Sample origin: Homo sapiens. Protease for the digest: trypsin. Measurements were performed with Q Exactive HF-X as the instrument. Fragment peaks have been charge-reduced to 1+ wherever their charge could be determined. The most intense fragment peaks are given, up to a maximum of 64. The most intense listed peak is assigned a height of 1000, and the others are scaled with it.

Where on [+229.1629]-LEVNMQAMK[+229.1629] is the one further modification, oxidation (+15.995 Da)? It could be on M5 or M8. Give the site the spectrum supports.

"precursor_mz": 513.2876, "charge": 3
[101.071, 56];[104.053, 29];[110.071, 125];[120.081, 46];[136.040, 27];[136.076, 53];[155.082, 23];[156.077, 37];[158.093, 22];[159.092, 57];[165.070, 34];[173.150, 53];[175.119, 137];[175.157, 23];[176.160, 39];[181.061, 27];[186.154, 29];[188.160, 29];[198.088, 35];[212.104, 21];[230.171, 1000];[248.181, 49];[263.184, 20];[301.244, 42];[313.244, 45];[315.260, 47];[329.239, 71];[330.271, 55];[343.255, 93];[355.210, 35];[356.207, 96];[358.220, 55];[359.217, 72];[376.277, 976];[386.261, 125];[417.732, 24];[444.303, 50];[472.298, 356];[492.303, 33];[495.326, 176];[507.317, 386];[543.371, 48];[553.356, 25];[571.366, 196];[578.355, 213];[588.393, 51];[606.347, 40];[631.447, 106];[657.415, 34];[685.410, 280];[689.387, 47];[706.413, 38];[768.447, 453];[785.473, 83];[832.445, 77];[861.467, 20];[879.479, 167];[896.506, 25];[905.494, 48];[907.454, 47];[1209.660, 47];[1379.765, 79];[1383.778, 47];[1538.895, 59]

So it is M5: [+229.1629]-LEVNM[+15.9949]QAMK[+229.1629]. What is seen for y2 at 507.317, y3 at 578.355 and b5 at 832.445 fits M5 and does not fit M8.

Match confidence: confident, 99%
Peaks accounted for: y1 at 376.277, y2 at 507.317, y3 at 578.355, y4 at 706.413, b1 at 343.255, b2 at 472.298, b3 at 571.366, b4 at 685.410, b5 at 832.445, y4-NH3 at 689.387, b3-H2O at 553.356, b5-CH4SO at 768.447, b6-CH4SO at 896.506, a1 at 315.260, a2 at 444.303, a3 at 543.371, a4 at 657.415, imm(Q) at 101.071, imm(M) at 104.053, intact tag at 230.171